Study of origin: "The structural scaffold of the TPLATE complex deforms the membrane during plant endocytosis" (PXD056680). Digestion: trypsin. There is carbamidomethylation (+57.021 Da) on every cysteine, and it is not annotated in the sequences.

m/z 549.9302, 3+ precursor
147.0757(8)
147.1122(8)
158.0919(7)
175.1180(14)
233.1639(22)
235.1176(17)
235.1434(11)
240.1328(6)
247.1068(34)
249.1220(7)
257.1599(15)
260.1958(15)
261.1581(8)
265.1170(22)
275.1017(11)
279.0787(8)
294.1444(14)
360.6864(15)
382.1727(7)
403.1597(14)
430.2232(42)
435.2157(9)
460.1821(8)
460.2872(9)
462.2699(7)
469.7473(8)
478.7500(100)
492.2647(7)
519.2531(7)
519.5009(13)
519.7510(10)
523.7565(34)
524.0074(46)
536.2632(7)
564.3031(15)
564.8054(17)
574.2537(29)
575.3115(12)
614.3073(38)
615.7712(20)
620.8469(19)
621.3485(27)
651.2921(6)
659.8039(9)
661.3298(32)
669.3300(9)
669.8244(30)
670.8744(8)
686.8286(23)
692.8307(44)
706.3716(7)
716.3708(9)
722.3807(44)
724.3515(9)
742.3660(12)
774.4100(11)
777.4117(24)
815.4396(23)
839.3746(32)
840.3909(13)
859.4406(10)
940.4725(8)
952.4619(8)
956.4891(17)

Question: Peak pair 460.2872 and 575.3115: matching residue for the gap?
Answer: Spacing 115.0243 -> aspartate (D), residue mass 115.0269.

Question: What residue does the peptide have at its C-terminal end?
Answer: That is arginine (R).

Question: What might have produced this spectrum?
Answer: EYQGVDPHFDTIAR
ID confidence: 0.99

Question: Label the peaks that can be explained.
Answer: 478.7500 (y8^2+), 722.3807 (y6), 430.2232 (y7^2+), 614.3073 (y11^2+), 669.8244 (y12-17^2+), 265.1170 (a2), 956.4891 (y8), 175.1180 (y1), 403.1597 (b3-18), 575.3115 (y5), 275.1017 (b2-18), 859.4406 (y7), 669.3300 (y12-18^2+), 460.2872 (y4), 460.1821 (b4-18), 469.7473 (y8-18^2+), 536.2632 (y9^2+), 158.0919 (y1-17)

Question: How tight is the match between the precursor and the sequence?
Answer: Error -0.1 ppm vs. calculated m/z 549.9302.

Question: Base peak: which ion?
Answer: The ion y8^2+ accounts for m/z 478.7500: the last 8 residues (PHFDTIAR), charge 2+.

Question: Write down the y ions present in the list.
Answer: y1, y4, y5, y6, y7, y8, y9 and y11.

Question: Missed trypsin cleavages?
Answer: No missed cleavages.